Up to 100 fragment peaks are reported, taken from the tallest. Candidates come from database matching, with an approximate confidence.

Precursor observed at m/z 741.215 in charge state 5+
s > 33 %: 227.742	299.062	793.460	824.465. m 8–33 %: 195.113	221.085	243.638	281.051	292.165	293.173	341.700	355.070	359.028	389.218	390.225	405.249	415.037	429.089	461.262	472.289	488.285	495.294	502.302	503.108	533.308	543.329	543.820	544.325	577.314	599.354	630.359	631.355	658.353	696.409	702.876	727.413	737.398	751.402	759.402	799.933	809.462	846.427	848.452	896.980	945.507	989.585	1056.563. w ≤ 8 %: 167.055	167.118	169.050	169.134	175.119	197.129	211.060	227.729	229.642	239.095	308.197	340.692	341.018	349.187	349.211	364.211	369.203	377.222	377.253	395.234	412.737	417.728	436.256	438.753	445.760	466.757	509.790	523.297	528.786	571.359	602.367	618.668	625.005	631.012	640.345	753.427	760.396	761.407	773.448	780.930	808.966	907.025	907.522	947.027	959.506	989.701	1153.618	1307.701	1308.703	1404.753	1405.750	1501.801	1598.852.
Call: PVPPPPPPPLPPPPPPLGAPPPPPPPGPPISTDAPSLR
Confidence in the match: 99%
Modified residues: none | Formula: C179H273N41O44 | Theoretical neutral mass: 3701.0385 Da | Explained intensity: 35% | Backbone bonds with an ion: 20 of 37 | Order taken from the database: P1-V2, P6-L10, P12-A19, P26-G27, P35-L37
Marked peaks: 577.314 (y(11)²⁺), 945.507 (y(19)²⁺), 543.329 (y(5)), 599.354 (internal PPPPPL), 702.876 (y(14)²⁺), 1056.563 (y(10)), 848.452 (y(17)²⁺), 989.585 (b(10)), 846.427 (y(8)), 292.165 (internal PPP), 799.933 (y(16)²⁺), 472.289 (y(4)), 751.402 (y(15)²⁺), 896.980 (y(18)²⁺), 502.302 (internal PPPPL), 533.308 (internal PPPLGA), 759.402 (y(7)), 658.353 (y(6)), 488.285 (b(5)), 405.249 (internal PPPL), 389.218 (internal PPPP), 1501.801 (y(15)), 349.187 (internal PPPG), 1405.750 (y(14)+i), 1308.703 (y(27)²⁺), 1307.701 (y(13)), 169.134 (a(2)), 1153.618 (y(11)), 1404.753 (y(14)), 197.129 (b(2)), 1598.852 (y(16)), 959.506 (y(9)), 308.197 (internal PPL), 175.119 (y(1)), 436.256 (internal PPLGA), 528.786 (y(10)²⁺), 640.345 (y(6)-H2O)

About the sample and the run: Digested with trypsin. Peptide fragmentation: HCD.